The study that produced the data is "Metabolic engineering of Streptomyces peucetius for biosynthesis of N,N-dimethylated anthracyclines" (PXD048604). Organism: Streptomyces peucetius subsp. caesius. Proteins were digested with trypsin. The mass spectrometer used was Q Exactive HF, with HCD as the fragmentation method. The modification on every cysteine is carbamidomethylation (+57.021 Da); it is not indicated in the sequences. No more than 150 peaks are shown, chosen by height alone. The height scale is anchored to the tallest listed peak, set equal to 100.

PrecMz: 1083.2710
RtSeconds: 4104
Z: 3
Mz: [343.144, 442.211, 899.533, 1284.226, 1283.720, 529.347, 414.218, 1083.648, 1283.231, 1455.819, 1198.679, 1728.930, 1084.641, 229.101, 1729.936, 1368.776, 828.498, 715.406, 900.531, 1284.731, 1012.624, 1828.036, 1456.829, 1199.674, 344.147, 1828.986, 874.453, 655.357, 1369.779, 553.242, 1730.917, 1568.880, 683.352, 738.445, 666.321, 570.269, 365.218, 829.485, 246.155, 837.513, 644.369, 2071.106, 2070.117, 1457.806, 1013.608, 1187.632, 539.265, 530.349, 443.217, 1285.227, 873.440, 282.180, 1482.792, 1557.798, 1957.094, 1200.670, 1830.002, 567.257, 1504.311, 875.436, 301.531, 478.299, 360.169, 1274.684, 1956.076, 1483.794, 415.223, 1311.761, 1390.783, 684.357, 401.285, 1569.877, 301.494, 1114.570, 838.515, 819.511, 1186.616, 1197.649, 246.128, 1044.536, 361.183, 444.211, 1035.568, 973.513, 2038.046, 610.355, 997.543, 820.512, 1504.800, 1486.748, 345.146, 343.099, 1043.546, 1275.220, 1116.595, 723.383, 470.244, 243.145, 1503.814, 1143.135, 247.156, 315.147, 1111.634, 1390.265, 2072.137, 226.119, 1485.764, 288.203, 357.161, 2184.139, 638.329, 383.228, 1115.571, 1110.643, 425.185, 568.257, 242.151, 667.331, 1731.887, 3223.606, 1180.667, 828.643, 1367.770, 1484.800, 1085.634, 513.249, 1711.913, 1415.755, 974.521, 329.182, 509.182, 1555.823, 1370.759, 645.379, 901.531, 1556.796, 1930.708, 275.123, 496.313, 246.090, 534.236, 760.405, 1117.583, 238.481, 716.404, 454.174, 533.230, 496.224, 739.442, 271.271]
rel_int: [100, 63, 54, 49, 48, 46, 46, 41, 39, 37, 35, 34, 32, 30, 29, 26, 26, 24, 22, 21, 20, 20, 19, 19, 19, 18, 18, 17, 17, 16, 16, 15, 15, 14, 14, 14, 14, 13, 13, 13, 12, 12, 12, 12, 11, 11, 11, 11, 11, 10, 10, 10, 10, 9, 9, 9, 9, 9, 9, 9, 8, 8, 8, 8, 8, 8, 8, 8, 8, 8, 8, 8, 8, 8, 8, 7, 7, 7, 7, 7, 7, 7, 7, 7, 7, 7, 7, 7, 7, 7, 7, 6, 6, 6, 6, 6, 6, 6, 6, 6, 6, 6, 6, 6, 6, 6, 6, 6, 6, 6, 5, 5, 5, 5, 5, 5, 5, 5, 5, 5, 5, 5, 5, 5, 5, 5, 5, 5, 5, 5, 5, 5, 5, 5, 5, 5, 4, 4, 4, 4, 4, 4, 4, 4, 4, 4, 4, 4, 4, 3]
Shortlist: {"AGIPMNVPALTINKVCLSGLDAIALADQLIR": "99%"}
Molecular formula: C143H247N39O42S2; Intensity explained: 51%; Backbone bonds with an ion: 19 of 30; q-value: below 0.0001; Protein match: Probable acetyl-CoA acetyltransferase (OGH68_25190, A0ABY6IBR1); Location: 78-108; Taxon: Streptomyces peucetius; Order not fixed by the main ion series: A1-I3, P4-M5, N6-V7, P8-I12, K14-V15, D21-A22, I30-R31
Identified fragments:
  288.20 y2
  401.29 y3
  529.35 y4
  644.37 y5
  715.41 y6
  828.50 y7
  899.53 y8
  1012.62 y9
  1198.68 y11
  1311.76 y12
  1368.78 y13
  1455.82 y14
  1568.88 y15
  1728.93 y16
  1956.08 y18
  2070.12 y19
  1035.57 y19^2+
  1283.23 y24^2+
  1503.81 y28^2+
  242.15 b3
  470.24 b5
  683.35 b7
  1180.67 y11-H2O
  1711.91 y16-NH3
  567.26 b6-NH3
  666.32 b7-NH3
  1274.68 b13-H2O
  1415.76 b28-NH3^2+
  655.36 a7
  282.18 PAL internal
  329.18 TIN internal
  343.14 PMN internal
  383.23 PALT internal
  442.21 PMNV internal
  496.31 PALTI internal
  539.27 PMNVP internal
  610.36 PALTIN internal
  344.15 PMN internal isotope
  443.22 PMNV internal isotope
  530.35 y4 isotope
  568.26 b6-NH3 isotope
  667.33 b7-NH3 isotope
  684.36 b7 isotope
  716.40 y6 isotope
  900.53 y8 isotope
  901.53 y8 2nd isotope
  1199.67 y11 isotope
  1200.67 y11 2nd isotope
  1369.78 y13 isotope
  1456.83 y14 isotope
  1504.31 y28^2+ isotope
  1504.80 y28^2+ 2nd isotope
  1569.88 y15 isotope
  1729.94 y16 isotope
  1957.09 y18 isotope
  2071.11 y19 isotope